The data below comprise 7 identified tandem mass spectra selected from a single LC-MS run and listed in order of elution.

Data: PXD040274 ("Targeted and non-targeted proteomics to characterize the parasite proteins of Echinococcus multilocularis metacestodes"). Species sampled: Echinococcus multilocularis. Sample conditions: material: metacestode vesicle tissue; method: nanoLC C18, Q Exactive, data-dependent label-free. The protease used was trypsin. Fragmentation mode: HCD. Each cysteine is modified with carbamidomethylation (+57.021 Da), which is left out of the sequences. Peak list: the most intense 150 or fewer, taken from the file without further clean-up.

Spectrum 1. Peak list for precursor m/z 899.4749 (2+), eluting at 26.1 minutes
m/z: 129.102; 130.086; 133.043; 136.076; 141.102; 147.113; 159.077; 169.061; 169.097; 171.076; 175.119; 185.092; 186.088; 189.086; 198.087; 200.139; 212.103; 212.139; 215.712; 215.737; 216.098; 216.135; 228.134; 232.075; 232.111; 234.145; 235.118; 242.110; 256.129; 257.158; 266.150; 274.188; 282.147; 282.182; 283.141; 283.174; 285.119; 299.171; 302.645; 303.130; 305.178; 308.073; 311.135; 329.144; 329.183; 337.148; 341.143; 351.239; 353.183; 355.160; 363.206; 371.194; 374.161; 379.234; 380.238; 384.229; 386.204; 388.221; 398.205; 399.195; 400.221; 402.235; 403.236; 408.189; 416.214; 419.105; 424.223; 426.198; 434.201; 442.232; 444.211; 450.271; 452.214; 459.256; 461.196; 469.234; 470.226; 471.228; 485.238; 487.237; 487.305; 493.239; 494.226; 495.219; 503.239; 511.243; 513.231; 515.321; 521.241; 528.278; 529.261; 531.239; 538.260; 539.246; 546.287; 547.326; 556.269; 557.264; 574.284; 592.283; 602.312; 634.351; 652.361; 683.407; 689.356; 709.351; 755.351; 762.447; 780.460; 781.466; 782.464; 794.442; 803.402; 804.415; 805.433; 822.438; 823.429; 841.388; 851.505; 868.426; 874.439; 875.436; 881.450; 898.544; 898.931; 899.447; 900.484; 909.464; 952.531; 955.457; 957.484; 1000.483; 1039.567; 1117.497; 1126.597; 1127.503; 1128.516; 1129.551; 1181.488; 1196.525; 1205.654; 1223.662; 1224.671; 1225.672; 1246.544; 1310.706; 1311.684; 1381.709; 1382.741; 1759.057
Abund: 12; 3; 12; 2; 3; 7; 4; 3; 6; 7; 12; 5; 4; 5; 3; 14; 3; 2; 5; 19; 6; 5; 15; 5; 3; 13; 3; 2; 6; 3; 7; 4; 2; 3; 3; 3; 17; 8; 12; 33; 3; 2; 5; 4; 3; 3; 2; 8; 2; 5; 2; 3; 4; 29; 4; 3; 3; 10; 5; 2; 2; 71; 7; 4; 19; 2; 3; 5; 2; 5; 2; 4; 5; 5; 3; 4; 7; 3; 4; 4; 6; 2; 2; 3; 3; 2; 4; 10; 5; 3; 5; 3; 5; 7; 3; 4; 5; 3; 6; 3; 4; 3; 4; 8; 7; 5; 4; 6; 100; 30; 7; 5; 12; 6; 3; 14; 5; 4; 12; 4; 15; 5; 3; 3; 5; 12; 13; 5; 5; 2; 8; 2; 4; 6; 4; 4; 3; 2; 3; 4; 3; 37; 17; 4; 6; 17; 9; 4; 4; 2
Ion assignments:
m/z 147.113: y1
m/z 234.145: y2
m/z 305.178: y3
m/z 402.235: y4
m/z 515.321: y5
m/z 683.407: y7
m/z 780.460: y8
m/z 851.505: y9
m/z 1039.567: y11
m/z 1126.597: y12
m/z 1223.662: y13
m/z 1310.706: y14
m/z 189.086: b2
m/z 303.130: b3
m/z 416.214: b4
m/z 574.284: b6
m/z 129.102: y1-H2O
m/z 130.086: y1-NH3
m/z 216.135: y2-H2O
m/z 384.229: y4-H2O
m/z 762.447: y8-H2O
m/z 1205.654: y13-H2O
m/z 171.076: b2-H2O
m/z 285.119: b3-H2O
m/z 398.205: b4-H2O
m/z 469.234: b5-H2O
m/z 470.226: b5-NH3
m/z 556.269: b6-H2O
m/z 557.264: b6-NH3
m/z 388.221: a4
m/z 546.287: a6
m/z 141.102: int. AP-CO
m/z 159.077: int. AS
m/z 169.097: int. AP
m/z 185.092: int. SP
m/z 198.087: int. TN-H2O
m/z 200.139: int. NL-CO
m/z 216.098: int. TN
m/z 228.134: int. NL
m/z 256.129: int. ASP
m/z 266.150: int. APP
m/z 282.182: int. PAL
m/z 299.171: int. NLA
m/z 329.183: int. TNL
m/z 379.234: int. PPAL
m/z 386.204: int. NLAS
m/z 400.221: int. TNLA
m/z 444.211: int. PSSTA
m/z 450.271: int. PALPA
m/z 547.326: int. PPALPA
m/z 380.238: int. PPAL isotope
m/z 403.236: y4 isotope
m/z 471.228: b5-NH3 isotope
m/z 781.466: y8 isotope
m/z 782.464: y8 2nd isotope
m/z 1224.671: y13 isotope
m/z 1225.672: y13 2nd isotope
Candidate sequences: {"STNLASPSSTAPPALPASK at M+1": "high"}
Elemental formula: C77H129N21O28; Explained intensity: 59%; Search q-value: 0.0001; Source protein: Echinoderm microtubule associated protein (EmuJ_000139600, A0A087VZK8); Location: 117-135

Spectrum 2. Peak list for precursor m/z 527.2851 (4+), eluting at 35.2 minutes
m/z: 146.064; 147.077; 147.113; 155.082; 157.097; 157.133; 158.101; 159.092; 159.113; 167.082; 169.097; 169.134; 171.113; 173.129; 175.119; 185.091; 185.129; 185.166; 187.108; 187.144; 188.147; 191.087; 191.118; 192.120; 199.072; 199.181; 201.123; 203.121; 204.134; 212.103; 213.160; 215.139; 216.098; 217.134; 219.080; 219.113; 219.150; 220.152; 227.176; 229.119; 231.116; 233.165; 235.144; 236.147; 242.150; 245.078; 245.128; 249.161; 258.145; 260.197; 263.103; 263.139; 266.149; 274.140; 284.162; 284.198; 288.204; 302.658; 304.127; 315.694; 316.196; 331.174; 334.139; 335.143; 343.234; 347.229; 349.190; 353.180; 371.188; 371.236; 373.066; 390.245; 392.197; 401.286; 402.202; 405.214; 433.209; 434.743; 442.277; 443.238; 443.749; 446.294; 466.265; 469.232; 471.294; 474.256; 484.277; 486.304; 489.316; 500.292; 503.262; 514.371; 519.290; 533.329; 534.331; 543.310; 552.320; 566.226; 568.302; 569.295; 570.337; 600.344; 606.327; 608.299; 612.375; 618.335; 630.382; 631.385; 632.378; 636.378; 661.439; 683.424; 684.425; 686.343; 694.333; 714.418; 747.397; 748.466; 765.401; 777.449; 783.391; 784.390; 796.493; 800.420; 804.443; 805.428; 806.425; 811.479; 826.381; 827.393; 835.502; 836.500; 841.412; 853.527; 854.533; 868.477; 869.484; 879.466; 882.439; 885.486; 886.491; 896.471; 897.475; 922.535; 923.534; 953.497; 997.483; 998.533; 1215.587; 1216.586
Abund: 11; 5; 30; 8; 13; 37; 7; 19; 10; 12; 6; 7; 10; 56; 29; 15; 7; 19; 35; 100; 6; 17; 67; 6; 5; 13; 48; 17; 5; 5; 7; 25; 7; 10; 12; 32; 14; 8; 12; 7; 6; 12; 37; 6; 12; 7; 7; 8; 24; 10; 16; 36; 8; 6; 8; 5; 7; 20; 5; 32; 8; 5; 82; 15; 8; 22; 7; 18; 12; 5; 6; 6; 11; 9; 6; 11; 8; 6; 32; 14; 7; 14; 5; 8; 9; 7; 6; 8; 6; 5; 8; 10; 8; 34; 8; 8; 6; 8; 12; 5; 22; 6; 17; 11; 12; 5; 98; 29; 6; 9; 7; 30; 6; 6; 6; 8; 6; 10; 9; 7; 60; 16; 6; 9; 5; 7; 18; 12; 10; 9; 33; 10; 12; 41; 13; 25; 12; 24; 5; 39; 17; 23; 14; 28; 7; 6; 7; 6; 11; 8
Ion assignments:
m/z 147.113: y1
m/z 260.197: y2
m/z 347.229: y3
m/z 446.294: y4
m/z 533.329: y5
m/z 630.382: y6
m/z 315.694: y6++
m/z 777.449: y7
m/z 443.749: y17++++
m/z 219.113: b2
m/z 334.139: b3
m/z 433.209: b4
m/z 1215.587: b12
m/z 608.299: b12++
m/z 215.139: y4-NH3++
m/z 612.375: y6-H2O
m/z 191.118: a2
m/z 405.214: a4
m/z 216.098: int. SAG
m/z 242.150: int. AGL
m/z 258.145: int. VSA
m/z 266.149: int. PSV-H2O
m/z 274.140: int. SVS
m/z 284.162: int. PSV
m/z 469.232: int. PPHH
m/z 484.277: int. PSVSL
m/z 568.302: int. PPHHV
m/z 192.120: a2 isotope
m/z 316.196: y6++ isotope
m/z 335.143: b3 isotope
m/z 534.331: y5 isotope
m/z 631.385: y6 isotope
m/z 1216.586: b12 isotope
Candidate sequences: {"AFDVPPHHVSAGLFPSVSLK at M+1": "high"}
Elemental formula: C99H149N25O26; Explained intensity: 29%; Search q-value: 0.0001; Source protein: ATP-dependent RNA helicase (EmuJ_000545600, A0A068Y0A4); Location: 218-237

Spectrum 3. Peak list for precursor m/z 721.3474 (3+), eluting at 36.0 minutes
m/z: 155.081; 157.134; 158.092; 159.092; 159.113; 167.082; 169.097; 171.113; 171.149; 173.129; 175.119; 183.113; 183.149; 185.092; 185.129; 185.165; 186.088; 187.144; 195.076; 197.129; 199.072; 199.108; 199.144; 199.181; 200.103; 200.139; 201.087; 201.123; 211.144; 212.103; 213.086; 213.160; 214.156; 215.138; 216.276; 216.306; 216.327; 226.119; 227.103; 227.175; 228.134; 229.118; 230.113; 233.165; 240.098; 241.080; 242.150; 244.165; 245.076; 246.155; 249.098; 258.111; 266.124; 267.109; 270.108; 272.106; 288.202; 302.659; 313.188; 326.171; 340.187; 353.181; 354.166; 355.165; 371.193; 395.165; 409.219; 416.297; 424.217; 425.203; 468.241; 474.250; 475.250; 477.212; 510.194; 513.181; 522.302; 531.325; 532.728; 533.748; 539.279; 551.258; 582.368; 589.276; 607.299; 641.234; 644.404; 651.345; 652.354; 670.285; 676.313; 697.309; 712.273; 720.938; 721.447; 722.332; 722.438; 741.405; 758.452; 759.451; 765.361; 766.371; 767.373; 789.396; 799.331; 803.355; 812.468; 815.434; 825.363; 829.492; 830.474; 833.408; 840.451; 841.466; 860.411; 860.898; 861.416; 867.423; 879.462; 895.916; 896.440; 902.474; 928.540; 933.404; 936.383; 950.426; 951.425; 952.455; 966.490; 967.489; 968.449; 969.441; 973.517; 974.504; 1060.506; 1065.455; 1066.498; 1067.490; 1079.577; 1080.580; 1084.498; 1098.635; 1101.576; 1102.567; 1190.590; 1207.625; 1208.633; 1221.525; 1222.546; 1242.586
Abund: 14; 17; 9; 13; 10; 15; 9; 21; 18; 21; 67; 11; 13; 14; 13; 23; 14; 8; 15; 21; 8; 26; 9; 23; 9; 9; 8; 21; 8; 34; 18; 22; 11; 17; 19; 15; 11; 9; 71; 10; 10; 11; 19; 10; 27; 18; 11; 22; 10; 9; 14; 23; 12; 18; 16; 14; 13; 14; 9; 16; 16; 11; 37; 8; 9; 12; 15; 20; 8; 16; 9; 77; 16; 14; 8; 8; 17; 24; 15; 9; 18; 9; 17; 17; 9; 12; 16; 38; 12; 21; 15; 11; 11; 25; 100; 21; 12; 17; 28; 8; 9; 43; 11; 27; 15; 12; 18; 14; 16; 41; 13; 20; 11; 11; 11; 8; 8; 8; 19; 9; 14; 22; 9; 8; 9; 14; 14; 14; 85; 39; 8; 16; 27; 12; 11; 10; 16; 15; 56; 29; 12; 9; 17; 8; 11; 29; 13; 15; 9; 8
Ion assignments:
m/z 175.119: y1
m/z 246.155: y2
m/z 409.219: y3
m/z 522.302: y4
m/z 651.345: y5
m/z 326.171: y5++
m/z 766.371: y6
m/z 879.462: y7
m/z 966.490: y8
m/z 1079.577: y9
m/z 1207.625: y10
m/z 860.411: y14++
m/z 895.916: y15++
m/z 952.455: y16++
m/z 258.111: b2
m/z 371.193: b3
m/z 158.092: y1-NH3
m/z 1190.590: y10-NH3
m/z 240.098: b2-H2O
m/z 241.080: b2-NH3
m/z 353.181: b3-H2O
m/z 354.166: b3-NH3
m/z 424.217: b4-H2O
m/z 425.203: b4-NH3
m/z 670.285: b6-H2O
m/z 799.331: b7-H2O
m/z 936.383: b8-H2O
m/z 532.728: b9-H2O++
m/z 589.276: b10-H2O++
m/z 230.113: a2
m/z 395.165: int. EHQ
m/z 510.194: int. DEHQ
m/z 652.354: y5 isotope
m/z 767.373: y6 isotope
m/z 967.489: y8 isotope
m/z 1080.580: y9 isotope
m/z 1208.633: y10 isotope
Candidate sequences: {"QELAMDEHQISLDELYAR at M+1": "high"}
Elemental formula: C92H145N25O33S; Explained intensity: 31%; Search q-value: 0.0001; Source protein: Sodium/potassium-transporting ATPase subunit alpha (EmuJ_000342600, A0A068Y2K7); Location: 40-57

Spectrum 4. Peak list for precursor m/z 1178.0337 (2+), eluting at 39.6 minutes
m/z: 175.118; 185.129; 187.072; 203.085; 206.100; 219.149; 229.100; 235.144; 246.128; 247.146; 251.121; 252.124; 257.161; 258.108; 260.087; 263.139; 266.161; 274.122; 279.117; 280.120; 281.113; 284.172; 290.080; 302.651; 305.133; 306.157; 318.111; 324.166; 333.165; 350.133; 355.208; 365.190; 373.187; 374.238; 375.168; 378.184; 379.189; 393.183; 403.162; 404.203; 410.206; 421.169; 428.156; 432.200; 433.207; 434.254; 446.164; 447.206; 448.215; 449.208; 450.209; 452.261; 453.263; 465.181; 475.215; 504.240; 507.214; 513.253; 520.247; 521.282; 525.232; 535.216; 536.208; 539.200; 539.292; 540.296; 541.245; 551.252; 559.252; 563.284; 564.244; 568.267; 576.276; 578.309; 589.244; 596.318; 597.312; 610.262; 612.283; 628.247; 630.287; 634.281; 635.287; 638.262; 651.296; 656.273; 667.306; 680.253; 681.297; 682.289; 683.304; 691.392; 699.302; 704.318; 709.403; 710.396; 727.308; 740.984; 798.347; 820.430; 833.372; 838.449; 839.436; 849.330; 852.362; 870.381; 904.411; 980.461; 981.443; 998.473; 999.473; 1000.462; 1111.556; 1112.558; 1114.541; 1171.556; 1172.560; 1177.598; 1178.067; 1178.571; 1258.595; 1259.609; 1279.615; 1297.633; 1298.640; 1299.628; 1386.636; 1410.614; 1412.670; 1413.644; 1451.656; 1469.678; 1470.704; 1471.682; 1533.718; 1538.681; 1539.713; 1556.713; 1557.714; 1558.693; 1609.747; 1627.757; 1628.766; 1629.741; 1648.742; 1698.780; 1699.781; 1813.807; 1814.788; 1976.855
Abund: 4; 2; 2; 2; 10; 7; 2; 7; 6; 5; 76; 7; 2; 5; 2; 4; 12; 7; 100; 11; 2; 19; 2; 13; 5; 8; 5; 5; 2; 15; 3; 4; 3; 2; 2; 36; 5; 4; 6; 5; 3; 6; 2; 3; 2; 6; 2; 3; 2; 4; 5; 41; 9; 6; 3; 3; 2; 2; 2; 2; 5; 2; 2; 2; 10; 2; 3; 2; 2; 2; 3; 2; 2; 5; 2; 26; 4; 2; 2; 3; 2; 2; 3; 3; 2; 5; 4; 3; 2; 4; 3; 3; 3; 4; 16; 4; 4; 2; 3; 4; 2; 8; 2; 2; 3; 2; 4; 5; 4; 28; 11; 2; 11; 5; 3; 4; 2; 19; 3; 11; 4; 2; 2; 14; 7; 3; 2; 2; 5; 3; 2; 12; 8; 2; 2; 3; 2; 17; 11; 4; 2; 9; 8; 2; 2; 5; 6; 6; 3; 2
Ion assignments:
m/z 284.172: y2
m/z 355.208: y3
m/z 452.261: y4
m/z 539.292: y5
m/z 596.318: y6
m/z 709.403: y7
m/z 838.449: y8
m/z 998.473: y9
m/z 1111.556: y10
m/z 1297.633: y11
m/z 1412.670: y12
m/z 1469.678: y13
m/z 1556.713: y14
m/z 1627.757: y15
m/z 1698.780: y16
m/z 1813.807: y17
m/z 1976.855: y18
m/z 279.117: b2
m/z 378.184: b3
m/z 541.245: b4
m/z 656.273: b5
m/z 727.308: b6
m/z 798.347: b7
m/z 266.161: y2-H2O
m/z 521.282: y5-H2O
m/z 578.309: y6-H2O
m/z 691.392: y7-H2O
m/z 820.430: y8-H2O
m/z 980.461: y9-H2O
m/z 981.443: y9-NH3
m/z 1279.615: y11-H2O
m/z 1451.656: y13-H2O
m/z 1538.681: y14-H2O
m/z 1609.747: y15-H2O
m/z 638.262: b5-H2O
m/z 251.121: a2
m/z 513.253: a4
m/z 187.072: int. DA
m/z 219.149: int. FV-CO
m/z 235.144: int. VY-CO
m/z 246.128: int. IC-CO
m/z 247.146: int. FV
m/z 258.108: int. DAA
m/z 260.087: int. SGD
m/z 263.139: int. VY
m/z 274.122: int. IC
m/z 290.080: int. CE
m/z 306.157: int. PAH
m/z 350.133: int. YDA
m/z 403.162: int. ICE
m/z 410.206: int. FVY
m/z 421.169: int. YDAA
m/z 446.164: int. SGDW
m/z 525.232: int. FVYD
m/z 589.244: int. WICE
m/z 252.124: a2 isotope
m/z 280.120: b2 isotope
m/z 379.189: b3 isotope
m/z 453.263: y4 isotope
m/z 540.296: y5 isotope
m/z 999.473: y9 isotope
m/z 1112.558: y10 isotope
m/z 1298.640: y11 isotope
m/z 1557.714: y14 isotope
m/z 1628.766: y15 isotope
m/z 1699.781: y16 isotope
Candidate sequences: {"MFVYDAASGDWICELGSPAHK at M+1": "high"}
Elemental formula: C105H152N26O32S2; Explained intensity: 71%; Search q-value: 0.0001; Source protein: Actin interacting protein 1 (EmuJ_000994400, A0A068YBR6); Location: 212-232

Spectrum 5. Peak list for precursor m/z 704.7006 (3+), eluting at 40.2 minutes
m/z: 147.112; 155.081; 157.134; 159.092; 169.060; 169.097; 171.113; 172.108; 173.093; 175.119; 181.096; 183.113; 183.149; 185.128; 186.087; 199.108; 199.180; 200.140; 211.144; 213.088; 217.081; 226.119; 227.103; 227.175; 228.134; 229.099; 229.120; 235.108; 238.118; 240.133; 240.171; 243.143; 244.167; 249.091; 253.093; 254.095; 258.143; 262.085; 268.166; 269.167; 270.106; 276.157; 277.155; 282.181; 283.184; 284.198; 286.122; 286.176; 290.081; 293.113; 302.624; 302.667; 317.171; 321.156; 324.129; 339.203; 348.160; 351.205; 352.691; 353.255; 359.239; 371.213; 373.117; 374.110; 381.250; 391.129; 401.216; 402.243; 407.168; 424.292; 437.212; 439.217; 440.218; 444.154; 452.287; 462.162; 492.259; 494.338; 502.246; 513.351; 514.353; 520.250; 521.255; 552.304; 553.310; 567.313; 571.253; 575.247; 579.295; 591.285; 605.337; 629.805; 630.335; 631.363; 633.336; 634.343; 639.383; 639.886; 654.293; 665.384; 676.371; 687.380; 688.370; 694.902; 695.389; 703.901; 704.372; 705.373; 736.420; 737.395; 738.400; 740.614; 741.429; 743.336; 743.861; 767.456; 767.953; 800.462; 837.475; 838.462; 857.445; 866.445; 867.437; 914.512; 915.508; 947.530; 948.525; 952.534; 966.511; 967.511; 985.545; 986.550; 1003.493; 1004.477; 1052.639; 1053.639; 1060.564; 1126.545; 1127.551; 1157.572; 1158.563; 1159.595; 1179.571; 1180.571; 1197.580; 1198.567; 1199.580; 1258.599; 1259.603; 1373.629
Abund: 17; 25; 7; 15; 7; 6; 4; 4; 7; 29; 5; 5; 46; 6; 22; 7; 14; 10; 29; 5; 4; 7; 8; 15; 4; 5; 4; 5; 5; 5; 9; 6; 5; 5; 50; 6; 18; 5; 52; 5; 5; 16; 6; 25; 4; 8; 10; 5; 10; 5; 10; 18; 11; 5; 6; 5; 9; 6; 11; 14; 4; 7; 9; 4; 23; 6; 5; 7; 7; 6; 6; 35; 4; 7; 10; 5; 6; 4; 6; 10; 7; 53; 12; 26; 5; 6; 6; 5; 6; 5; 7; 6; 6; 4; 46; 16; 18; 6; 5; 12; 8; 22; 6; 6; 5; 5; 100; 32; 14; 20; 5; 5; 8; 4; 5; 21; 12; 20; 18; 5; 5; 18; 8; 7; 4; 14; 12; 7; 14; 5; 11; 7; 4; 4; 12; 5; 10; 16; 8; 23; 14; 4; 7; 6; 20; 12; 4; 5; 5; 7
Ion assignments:
m/z 147.112: y1
m/z 276.157: y2
m/z 439.217: y3
m/z 552.304: y4
m/z 665.384: y5
m/z 736.420: y6
m/z 837.475: y7
m/z 966.511: y8
m/z 1126.545: y9
m/z 1197.580: y10
m/z 253.093: b2
m/z 407.168: b4
m/z 520.250: b5
m/z 633.336: b6
m/z 317.171: b6++
m/z 352.691: b7++
m/z 401.216: b8++
m/z 914.512: b9
m/z 985.545: b10
m/z 258.143: y2-H2O
m/z 1179.571: y10-H2O
m/z 502.246: b5-H2O
m/z 492.259: a5
m/z 605.337: a6
m/z 268.166: int. PGI
m/z 270.106: int. DPG
m/z 282.181: int. IAP
m/z 284.198: int. GII
m/z 286.176: int. TAI
m/z 373.117: int. CET-H2O
m/z 381.250: int. PGII
m/z 391.129: int. CET
m/z 452.287: int. PGIIA
m/z 462.162: int. ACET
m/z 571.253: int. PLACE
m/z 254.095: b2 isotope
m/z 269.167: int. PGI isotope
m/z 283.184: int. IAP isotope
m/z 440.218: y3 isotope
m/z 521.255: b5 isotope
m/z 553.310: y4 isotope
m/z 634.343: b6 isotope
m/z 915.508: b9 isotope
m/z 967.511: y8 isotope
m/z 986.550: b10 isotope
m/z 1127.551: y9 isotope
m/z 1180.571: y10-H2O isotope
Candidate sequences: {"HDPGIIAPLACETAILYEK at M+1": "high"}
Elemental formula: C95H151N23O29S; Explained intensity: 39%; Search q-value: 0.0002; Source protein: BRO1 domain containing protein BROX (EmuJ_000524700, A0A068Y483); Location: 243-261

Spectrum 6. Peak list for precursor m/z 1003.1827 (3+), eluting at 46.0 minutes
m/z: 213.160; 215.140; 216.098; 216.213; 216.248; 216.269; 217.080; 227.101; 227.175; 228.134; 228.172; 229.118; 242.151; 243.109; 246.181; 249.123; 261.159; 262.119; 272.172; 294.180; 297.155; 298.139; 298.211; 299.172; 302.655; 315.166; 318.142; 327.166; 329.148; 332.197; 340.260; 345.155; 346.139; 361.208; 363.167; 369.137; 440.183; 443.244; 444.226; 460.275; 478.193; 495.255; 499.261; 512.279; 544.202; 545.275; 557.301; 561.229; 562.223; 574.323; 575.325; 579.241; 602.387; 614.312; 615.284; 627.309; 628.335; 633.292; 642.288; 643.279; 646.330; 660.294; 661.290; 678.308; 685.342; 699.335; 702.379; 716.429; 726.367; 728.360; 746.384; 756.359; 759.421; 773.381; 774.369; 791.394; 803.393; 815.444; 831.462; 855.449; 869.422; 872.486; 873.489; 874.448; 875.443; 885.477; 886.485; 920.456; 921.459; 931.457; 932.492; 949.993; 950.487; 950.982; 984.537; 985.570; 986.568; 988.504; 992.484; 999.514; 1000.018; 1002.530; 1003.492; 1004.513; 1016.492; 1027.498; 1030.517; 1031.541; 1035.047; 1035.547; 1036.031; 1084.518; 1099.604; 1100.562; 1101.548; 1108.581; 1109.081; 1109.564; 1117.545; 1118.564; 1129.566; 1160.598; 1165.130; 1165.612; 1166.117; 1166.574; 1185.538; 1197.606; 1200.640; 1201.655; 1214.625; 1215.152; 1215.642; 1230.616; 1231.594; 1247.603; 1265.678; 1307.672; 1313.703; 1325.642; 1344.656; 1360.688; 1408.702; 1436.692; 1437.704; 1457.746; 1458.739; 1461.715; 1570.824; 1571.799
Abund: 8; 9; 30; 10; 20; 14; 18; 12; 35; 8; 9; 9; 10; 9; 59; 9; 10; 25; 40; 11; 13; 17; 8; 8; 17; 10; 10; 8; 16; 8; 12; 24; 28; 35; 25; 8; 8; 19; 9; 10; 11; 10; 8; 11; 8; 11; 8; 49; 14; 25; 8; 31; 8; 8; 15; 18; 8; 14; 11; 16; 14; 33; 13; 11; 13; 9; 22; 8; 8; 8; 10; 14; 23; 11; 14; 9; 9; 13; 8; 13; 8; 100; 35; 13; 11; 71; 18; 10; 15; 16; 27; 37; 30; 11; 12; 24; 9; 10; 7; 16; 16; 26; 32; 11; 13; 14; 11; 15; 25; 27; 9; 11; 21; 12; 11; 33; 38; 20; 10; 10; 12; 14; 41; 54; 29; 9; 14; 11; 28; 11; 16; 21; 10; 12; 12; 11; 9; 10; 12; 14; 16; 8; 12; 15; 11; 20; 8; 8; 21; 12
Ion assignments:
m/z 246.181: y2
m/z 361.208: y3
m/z 460.275: y4
m/z 574.323: y5
m/z 702.379: y6
m/z 872.486: y8
m/z 985.570: y9
m/z 1099.604: y10
m/z 1200.640: y11
m/z 1570.824: y14
m/z 949.993: y17++
m/z 999.514: y18++
m/z 1035.047: y19++
m/z 1165.130: y21++
m/z 217.080: b2
m/z 478.193: b4
m/z 579.241: b5
m/z 678.308: b6
m/z 791.394: b7
m/z 1108.581: b10
m/z 228.172: y2-H2O
m/z 443.244: y4-NH3
m/z 557.301: y5-NH3
m/z 685.342: y6-NH3
m/z 855.449: y8-NH3
m/z 1313.703: y24-NH3++
m/z 346.139: b3-H2O
m/z 561.229: b5-H2O
m/z 562.223: b5-NH3
m/z 660.294: b6-H2O
m/z 661.290: b6-NH3
m/z 773.381: b7-H2O
m/z 774.369: b7-NH3
m/z 920.456: b8-H2O
m/z 992.484: b9-NH3
m/z 213.160: int. VL
m/z 215.140: int. IT
m/z 216.098: int. NT
m/z 228.134: int. NI
m/z 242.151: int. LQ
m/z 243.109: int. QN
m/z 249.123: int. TF
m/z 261.159: int. LF
m/z 262.119: int. FN
m/z 297.155: int. NTV-H2O
m/z 299.172: int. GLQ
m/z 315.166: int. NTV
m/z 329.148: int. NVD
m/z 332.197: int. LFA
m/z 345.155: int. TFN-H2O
m/z 363.167: int. TFN
m/z 575.325: y5 isotope
m/z 873.489: y8 isotope
m/z 921.459: b8-H2O isotope
m/z 950.487: y17++ isotope
m/z 950.982: y17++ 2nd isotope
m/z 986.568: y9 isotope
m/z 1000.018: y18++ isotope
m/z 1035.547: y19++ isotope
Candidate sequences: {"DTFNTVLFAVGRDPCITNIGLQNVDVK at M+1": "high"}
Elemental formula: C132H212N36O42S; Explained intensity: 48%; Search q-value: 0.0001; Source protein: thioredoxin-disulfide reductase (NADPH) (EmuJ_000222300, A0A087W1F1); Location: 345-371

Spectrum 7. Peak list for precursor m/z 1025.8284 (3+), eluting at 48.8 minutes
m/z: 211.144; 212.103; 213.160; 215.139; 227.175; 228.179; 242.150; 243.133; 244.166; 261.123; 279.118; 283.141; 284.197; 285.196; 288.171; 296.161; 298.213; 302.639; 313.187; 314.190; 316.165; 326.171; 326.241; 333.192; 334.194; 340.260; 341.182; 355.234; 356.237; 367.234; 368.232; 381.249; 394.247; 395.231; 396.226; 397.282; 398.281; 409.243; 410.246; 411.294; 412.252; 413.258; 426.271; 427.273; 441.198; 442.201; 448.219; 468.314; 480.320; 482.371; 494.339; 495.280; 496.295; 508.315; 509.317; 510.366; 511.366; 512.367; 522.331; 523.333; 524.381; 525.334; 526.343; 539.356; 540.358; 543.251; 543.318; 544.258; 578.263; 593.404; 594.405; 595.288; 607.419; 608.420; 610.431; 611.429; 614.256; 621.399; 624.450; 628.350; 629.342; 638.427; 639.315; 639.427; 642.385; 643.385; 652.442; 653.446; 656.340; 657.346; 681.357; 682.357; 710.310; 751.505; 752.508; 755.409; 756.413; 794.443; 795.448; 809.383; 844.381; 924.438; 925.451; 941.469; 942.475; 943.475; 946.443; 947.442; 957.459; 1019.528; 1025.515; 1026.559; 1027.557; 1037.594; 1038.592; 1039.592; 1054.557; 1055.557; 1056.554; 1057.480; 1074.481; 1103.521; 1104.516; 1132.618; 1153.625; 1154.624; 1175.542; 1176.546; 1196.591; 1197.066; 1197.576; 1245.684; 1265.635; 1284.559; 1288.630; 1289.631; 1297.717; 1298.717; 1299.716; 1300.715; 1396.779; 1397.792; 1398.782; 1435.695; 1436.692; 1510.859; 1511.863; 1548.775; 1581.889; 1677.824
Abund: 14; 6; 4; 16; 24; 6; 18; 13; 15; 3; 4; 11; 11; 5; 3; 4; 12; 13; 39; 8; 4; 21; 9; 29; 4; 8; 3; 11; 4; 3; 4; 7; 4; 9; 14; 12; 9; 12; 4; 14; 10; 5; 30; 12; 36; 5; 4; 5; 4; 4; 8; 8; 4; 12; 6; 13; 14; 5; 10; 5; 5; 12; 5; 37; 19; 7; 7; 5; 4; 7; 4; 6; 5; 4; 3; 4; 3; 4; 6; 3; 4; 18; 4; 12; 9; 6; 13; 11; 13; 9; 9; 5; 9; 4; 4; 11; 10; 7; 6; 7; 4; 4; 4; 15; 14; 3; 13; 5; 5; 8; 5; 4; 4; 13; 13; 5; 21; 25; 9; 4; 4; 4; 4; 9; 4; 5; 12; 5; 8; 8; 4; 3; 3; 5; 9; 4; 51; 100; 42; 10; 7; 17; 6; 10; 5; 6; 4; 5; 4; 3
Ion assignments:
m/z 333.192: y2
m/z 448.219: y3
m/z 595.288: y4
m/z 710.310: y5
m/z 809.383: y6
m/z 946.443: y7
m/z 1074.481: y8
m/z 1175.542: y9
m/z 1288.630: y10
m/z 1435.695: y11
m/z 1548.775: y12
m/z 1677.824: y13
m/z 1104.516: y18++
m/z 1196.591: y20++
m/z 243.133: b2
m/z 1284.559: b12
m/z 316.165: y2-NH3
m/z 578.263: y4-NH3
m/z 1057.480: y8-NH3
m/z 215.139: a2
m/z 334.194: y2 isotope
m/z 947.442: y7 isotope
m/z 1176.546: y9 isotope
m/z 1289.631: y10 isotope
m/z 1436.692: y11 isotope
Candidate sequences: {"LEPIDDPSSESNLELFLTQHVDFDWK at M+1": "fairly high"}
Elemental formula: C139H204N32O47; Explained intensity: 13%; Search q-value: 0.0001; Source protein: Leukotriene A 4 hydrolase (EmuJ_000972400, A0A068YFE2); Location: 14-39